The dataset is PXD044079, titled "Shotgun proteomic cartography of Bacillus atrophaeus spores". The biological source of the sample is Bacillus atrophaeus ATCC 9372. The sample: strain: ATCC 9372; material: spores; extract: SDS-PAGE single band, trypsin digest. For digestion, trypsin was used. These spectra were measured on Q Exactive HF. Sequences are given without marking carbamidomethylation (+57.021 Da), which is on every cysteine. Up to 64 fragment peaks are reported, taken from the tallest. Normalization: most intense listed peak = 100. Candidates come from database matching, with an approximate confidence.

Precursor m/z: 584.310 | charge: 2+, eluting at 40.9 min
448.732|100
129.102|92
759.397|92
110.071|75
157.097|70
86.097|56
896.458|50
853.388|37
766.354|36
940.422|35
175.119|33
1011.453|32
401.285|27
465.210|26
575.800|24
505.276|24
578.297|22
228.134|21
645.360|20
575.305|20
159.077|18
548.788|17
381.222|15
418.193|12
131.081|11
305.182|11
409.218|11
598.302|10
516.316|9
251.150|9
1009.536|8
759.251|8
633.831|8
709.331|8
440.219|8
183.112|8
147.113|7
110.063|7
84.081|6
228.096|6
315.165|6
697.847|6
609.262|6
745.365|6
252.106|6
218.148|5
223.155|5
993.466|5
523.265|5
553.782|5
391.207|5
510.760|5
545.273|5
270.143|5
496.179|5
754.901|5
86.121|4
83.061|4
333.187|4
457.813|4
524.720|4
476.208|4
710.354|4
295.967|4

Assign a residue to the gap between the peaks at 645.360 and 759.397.
Observed 114.037, residue mass 114.043, matched to asparagine (N).

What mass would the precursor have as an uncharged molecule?
1166.605 Da [(m/z − 1.00728) × 2].

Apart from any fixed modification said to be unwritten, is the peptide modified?
No.

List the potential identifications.
ASLHNEDLIR (almost certain, 99%)

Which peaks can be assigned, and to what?
y7++: 448.732
y6: 759.397
imm(H): 110.071
imm(L/I): 86.097
y7: 896.458
y1: 175.119
y3: 401.285
precursor-NH3++: 575.800
y8++: 505.276
y5: 645.360
precursor-H2O++: 575.305
b2: 159.077
y9++: 548.788
a4: 381.222
a2: 131.081
b4: 409.218
y4: 516.316
internal LH: 251.150
y8: 1009.536
y7-NH3++: 440.219
internal HN: 252.106
internal LH-CO: 223.155
b5: 523.265
b4-H2O: 391.207
internal HNED: 496.179
Likely interfering peptide: GVASSGMICSAK/2 at m/z 584.28, with y1 147.113, b2 157.097, y2 218.148, b3 228.134, y3 305.182, b4 315.165, y4 465.210, y5 578.297, y6 709.331, y7 766.354, y8 853.388, y9 940.422, y10 1011.453